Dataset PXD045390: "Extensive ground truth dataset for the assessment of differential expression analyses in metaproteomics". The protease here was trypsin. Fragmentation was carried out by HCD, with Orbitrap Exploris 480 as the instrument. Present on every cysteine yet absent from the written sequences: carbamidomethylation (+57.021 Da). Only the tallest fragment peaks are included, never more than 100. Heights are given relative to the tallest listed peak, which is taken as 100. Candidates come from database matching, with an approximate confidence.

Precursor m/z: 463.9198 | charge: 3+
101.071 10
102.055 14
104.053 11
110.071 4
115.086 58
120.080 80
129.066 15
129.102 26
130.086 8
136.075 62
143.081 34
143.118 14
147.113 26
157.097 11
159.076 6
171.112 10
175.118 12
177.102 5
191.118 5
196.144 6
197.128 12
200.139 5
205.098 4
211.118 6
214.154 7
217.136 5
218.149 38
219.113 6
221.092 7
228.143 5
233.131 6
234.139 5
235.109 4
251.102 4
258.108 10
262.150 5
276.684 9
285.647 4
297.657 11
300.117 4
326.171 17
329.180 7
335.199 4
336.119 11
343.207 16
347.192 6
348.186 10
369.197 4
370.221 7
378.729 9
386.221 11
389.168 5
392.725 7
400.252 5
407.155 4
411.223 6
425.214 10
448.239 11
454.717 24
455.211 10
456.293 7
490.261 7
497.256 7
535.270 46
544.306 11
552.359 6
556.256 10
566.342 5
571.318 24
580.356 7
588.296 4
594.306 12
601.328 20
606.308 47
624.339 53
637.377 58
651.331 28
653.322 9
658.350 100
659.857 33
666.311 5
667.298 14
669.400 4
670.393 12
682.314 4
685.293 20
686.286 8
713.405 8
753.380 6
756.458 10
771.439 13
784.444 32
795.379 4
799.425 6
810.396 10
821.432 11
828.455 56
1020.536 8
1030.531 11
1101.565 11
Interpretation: AAARPLGFASTEAK - 99%
Modified residues: none; Elemental formula: C61H100N18O19; Theoretical neutral mass: 1388.7412 Da; Precursor mass error: -2.6 ppm; Explained intensity: 43%; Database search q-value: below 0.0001
Matched peaks: 120.080 is imm. F, 115.086 is a2, 637.377 is b7, 624.339 is y12++, 606.308 is y6, 535.270 is y5, 218.149 is y2, 143.081 is b2, 659.857 is y13++, 784.444 is b8, 129.102 is y1-H2O, 147.113 is y1, 102.055 is imm. E, 448.239 is y4, 810.396 is y8, 130.086 is y1-NH3, 1020.536 is y10, 370.221 is b4, 392.725 is b8++, 329.180 is y3-H2O, 580.356 is b6, 753.380 is y7, 552.359 is a6, 347.192 is y3, 177.102 is b4-NH3++, 200.139 is y2-H2O, 389.168 is ASTE internal, 234.139 is b5++, 588.296 is y6-H2O
Likely also present: VGIGGPVGSGK (2+, m/z 464.27): 157.097 is b2, 348.186 is y4, 544.306 is y6, 601.328 is y7, 658.350 is y8, 771.439 is y9, 828.455 is y10